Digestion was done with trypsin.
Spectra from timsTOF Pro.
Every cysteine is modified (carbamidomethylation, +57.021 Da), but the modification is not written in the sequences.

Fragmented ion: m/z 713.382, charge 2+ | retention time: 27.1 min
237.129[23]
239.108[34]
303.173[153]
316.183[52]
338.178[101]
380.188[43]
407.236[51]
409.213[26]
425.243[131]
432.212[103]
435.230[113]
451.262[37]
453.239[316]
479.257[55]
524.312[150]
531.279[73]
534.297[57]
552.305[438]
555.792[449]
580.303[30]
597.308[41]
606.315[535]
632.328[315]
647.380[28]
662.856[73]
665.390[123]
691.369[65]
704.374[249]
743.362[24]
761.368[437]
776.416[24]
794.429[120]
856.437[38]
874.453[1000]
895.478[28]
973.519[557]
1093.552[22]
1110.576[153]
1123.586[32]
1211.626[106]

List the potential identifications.
TLTHVLETVEQR, 0.99

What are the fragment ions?
303.173 (y2 +QR) | 432.212 (y3 +E) | 531.279 (y4 +V) | 632.328 (y5 +T) | 761.368 (y6 +E) | 874.453 (y7 +L) | 973.519 (y8 +V) | 1110.576 (y9 +H) | 555.792 (y9²⁺) | 1211.626 (y10 +T) | 606.315 (y10²⁺) | 662.856 (y11²⁺ +L) | 316.183 (b3 +TLT) | 453.239 (b4 +H) | 552.305 (b5 +V) | 665.390 (b6 +L) | 794.429 (b7 +E) | 895.478 (b8 +T) | 1123.586 (b10 +VE) | 743.362 (y6-H2O) | 856.437 (y7-H2O) | 1093.552 (y9-NH3) | 597.308 (y10-H2O²⁺) | 435.230 (b4-H2O) | 534.297 (b5-H2O) | 647.380 (b6-H2O) | 776.416 (b7-H2O) | 425.243 (a4) | 524.312 (a5) | 704.374 (precursor-H2O²⁺) | 237.129 (internal HV) | 338.178 (internal THV) | 451.262 (internal LTHV) | 479.257 (internal HVLE)

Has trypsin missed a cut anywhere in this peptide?
No, none.